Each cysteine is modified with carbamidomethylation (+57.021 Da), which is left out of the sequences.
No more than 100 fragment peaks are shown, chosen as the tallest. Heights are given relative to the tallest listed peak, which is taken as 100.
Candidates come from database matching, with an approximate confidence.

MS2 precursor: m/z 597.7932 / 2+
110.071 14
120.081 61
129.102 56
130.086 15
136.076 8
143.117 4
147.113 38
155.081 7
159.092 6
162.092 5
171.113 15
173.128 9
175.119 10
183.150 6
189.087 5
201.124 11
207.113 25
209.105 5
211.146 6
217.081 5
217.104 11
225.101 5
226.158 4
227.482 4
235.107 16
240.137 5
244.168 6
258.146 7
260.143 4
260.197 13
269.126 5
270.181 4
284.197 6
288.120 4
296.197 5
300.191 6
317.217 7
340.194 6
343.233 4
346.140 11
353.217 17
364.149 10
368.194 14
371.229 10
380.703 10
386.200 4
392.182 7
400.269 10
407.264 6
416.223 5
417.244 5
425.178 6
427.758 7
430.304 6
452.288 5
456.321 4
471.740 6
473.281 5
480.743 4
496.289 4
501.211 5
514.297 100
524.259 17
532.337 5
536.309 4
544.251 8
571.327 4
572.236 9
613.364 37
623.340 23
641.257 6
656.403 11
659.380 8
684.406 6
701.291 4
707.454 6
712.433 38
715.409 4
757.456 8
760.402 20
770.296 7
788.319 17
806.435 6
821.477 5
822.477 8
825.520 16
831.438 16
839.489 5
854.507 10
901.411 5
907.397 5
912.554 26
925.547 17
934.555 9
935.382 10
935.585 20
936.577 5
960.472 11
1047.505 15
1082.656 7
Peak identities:
147.11 y_1
260.20 y_2
407.26 y_3
536.31 y_4
623.34 y_5
760.40 y_6
380.70 y_6^2
831.44 y_7
416.22 y_7^2
960.47 y_8
480.74 y_8^2
1047.51 y_9
524.26 y_9^2
235.11 b_2
364.15 b_3
788.32 b_7
935.38 b_8
129.10 y_1-H2O
130.09 y_1-NH3
471.74 y_8-H2O^2
346.14 b_3-H2O
641.26 b_6-H2O
207.11 a_2
907.40 a_8
288.12 int. SEA
425.18 int. SEAH
501.21 int. HSEF
110.07 immonium H
120.08 immonium F
Top candidate: FSEAHSEFLK - 99%
Chemical formula: C55H79N13O17 | Calculated mass: 1193.5717 Da | Bond coverage: 9 of 9 | Taxon: Bos taurus | Observed mass: 1193.572 Da | Peptide ends: one end was not made by the enzyme | Order not fixed by the main ion series: none

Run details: The material is from Bos taurus. Sample conditions: strain: Holstein; material: rumen epithelium. The protein sample was treated with trypsin for digestion. Mass spectrometer: Q Exactive HF. Fragmentation method: HCD.